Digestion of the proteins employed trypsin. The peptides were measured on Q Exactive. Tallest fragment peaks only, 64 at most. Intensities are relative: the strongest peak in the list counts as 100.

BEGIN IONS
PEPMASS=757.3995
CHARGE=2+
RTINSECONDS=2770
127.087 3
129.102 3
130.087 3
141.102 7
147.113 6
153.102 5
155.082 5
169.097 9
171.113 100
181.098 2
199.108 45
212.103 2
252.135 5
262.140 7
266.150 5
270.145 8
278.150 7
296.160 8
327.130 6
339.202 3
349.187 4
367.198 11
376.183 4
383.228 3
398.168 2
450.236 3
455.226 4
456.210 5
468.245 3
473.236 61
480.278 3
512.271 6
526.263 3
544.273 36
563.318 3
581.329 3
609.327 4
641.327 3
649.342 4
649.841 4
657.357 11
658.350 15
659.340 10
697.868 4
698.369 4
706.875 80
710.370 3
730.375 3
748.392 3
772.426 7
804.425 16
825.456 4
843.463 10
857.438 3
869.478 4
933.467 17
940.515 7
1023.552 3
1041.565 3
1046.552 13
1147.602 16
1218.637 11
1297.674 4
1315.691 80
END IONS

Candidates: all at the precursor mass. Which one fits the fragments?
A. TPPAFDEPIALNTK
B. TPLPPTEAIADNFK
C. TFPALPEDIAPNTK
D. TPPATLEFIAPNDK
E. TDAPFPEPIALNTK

Answer: D
How many b and y ions does each candidate match? 9 for A, 5 for B, 2 for C, 22 for D and 4 for E.

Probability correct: 99%
Peaks accounted for:
m/z 129.10: y1-H2O
m/z 130.09: y1-NH3
m/z 141.10: int. PA-CO
m/z 147.11: y1
m/z 169.10: int. PA
m/z 171.11: a2
m/z 181.10: b2-H2O
m/z 199.11: b2
m/z 212.10: int. PN
m/z 252.14: int. PAT-H2O
m/z 262.14: y2
m/z 266.15: int. PPA
m/z 270.15: int. PAT
m/z 278.15: b3-H2O
m/z 296.16: b3
m/z 327.13: int. PND
m/z 339.20: a4
m/z 349.19: b4-H2O
m/z 367.20: b4
m/z 376.18: y3
m/z 383.23: int. PATL
m/z 398.17: int. APND
m/z 450.24: b5-H2O
m/z 455.23: y4-H2O
m/z 456.21: y4-NH3
m/z 468.25: b5
m/z 473.24: y4
m/z 480.28: int. PPATL
m/z 512.27: int. PATLE
m/z 526.26: y5-H2O
m/z 544.27: y5
m/z 563.32: b6-H2O
m/z 581.33: b6
m/z 609.33: int. PPATLE
m/z 649.34: y12-H2O 2+
m/z 649.84: y12-NH3 2+
m/z 657.36: y6
m/z 658.35: y12 2+
m/z 659.34: int. PATLEF
m/z 697.87: y13-H2O 2+
m/z 698.37: y13-H2O 2+ iso1
m/z 706.88: y13 2+
m/z 710.37: b7
m/z 748.39: prec-H2O 2+
m/z 804.43: y7
m/z 857.44: b8
m/z 933.47: y8
m/z 1023.55: b10-H2O
m/z 1041.57: b10
m/z 1046.55: y9
m/z 1147.60: y10
m/z 1218.64: y11
m/z 1297.67: y12-H2O
m/z 1315.69: y12